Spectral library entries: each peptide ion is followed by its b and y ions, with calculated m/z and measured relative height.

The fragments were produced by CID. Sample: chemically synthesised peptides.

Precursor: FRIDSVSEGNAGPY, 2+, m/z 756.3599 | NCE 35
BEGIN PEAKS
279.13|57 <y2>
304.18|5 <b2>
336.16|34 <y3>
407.19|12 <y4>
417.26|4 <b3>
467.74|1 <b8++>
521.24|6 <y5>
532.29|18 <b4>
553.27|4 <b10++>
578.26|26 <y6>
588.79|5 <b11++>
617.30|7 <b12++>
619.32|12 <b5>
665.82|28 <b13++>
682.83|5 <y13++>
707.30|19 <y7>
718.39|92 <b6>
794.33|64 <y8>
805.42|20 <b7>
893.40|16 <y9>
934.46|51 <b8>
980.43|14 <y10>
991.48|15 <b9>
1095.46|4 <y11>
1105.53|38 <b10>
1176.56|81 <b11>
1208.54|8 <y12>
1233.59|100 <b12>
END PEAKS

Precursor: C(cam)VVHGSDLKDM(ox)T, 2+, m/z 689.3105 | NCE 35
BEGIN PEAKS
260.11|12 <b2>
267.10|8 <y2>
359.17|17 <b3>
382.13|100 <y3>
441.70|12 <y8++>
496.23|29 <b4>
510.22|38 <y4>
553.26|8 <b5>
556.26|17 <b10++>
559.76|21 <y10++>
609.30|4 <y11++>
623.31|38 <y5>
629.78|54 <b11++>
640.29|12 <b6>
738.33|12 <y6>
755.31|42 <b7>
825.37|12 <y7>
868.40|25 <b8>
882.39|54 <y8>
996.49|25 <b9>
1019.45|38 <y9>
1111.52|8 <b10>
1118.51|12 <y10>
END PEAKS

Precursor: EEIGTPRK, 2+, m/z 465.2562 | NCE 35
BEGIN PEAKS
147.11|3 <y1>
251.16|2 <y4++>
259.09|56 <b2>
336.21|81 <y6++>
372.18|10 <b3>
392.20|16 <b7++>
400.27|67 <y3>
429.20|8 <b4>
501.31|43 <y4>
530.25|6 <b5>
558.34|100 <y5>
671.42|68 <y6>
783.40|3 <b7>
800.46|4 <y7>
END PEAKS

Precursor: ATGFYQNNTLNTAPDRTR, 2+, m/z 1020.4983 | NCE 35
BEGIN PEAKS
377.18|4 <b4>
432.27|100 <y3>
522.28|15 <y9++>
540.25|8 <b5>
572.81|4 <y10++>
629.83|12 <y11++>
644.35|19 <y5>
668.30|12 <b6>
686.85|15 <y12++>
715.38|15 <y6>
750.88|19 <y13++>
782.35|23 <b7>
816.43|15 <y7>
832.41|31 <y14++>
882.92|8 <b16++>
896.39|42 <b8>
905.95|23 <y15++>
930.48|19 <y8>
933.44|8 <b17++>
934.46|58 <y16++>
984.98|46 <y17++>
997.44|77 <b9>
1043.56|12 <y9>
1110.52|19 <b10>
1144.61|15 <y10>
1224.56|27 <b11>
1258.65|8 <y11>
1325.61|12 <b12>
1372.69|12 <y12>
1396.65|19 <b13>
1500.75|4 <y13>
1608.73|31 <b15>
1764.83|15 <b16>
1865.88|35 <b17>
END PEAKS

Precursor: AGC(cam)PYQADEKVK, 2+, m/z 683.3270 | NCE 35
BEGIN PEAKS
289.10|2 <b3>
345.20|1 <y6++>
374.28|24 <y3>
409.22|1 <y7++>
503.32|27 <y4>
539.28|2 <y9++>
610.27|4 <b11++>
618.35|3 <y5>
619.30|2 <y10++>
647.81|5 <y11++>
748.31|5 <b7>
817.44|2 <y7>
863.34|41 <b8>
992.38|100 <b9>
1219.54|21 <b11>
1237.59|3 <y10>
END PEAKS

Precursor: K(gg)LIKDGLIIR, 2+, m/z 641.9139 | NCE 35
BEGIN PEAKS
286.20|1 <y5++>
288.20|7 <y2>
356.23|25 <b2>
356.72|7 <b5++>
385.23|2 <b6++>
401.29|9 <y3>
407.76|2 <y7++>
441.77|3 <b7++>
464.30|2 <y8++>
469.31|72 <b3>
498.32|5 <b8++>
514.37|5 <y4>
520.84|7 <y9++>
554.86|4 <b9++>
571.39|100 <y5>
597.41|10 <b4>
686.42|54 <y6>
712.44|37 <b5>
769.46|5 <b6>
814.51|89 <y7>
882.54|7 <b7>
927.60|95 <y8>
995.62|13 <b8>
1040.68|10 <y9>
1108.71|19 <b9>
END PEAKS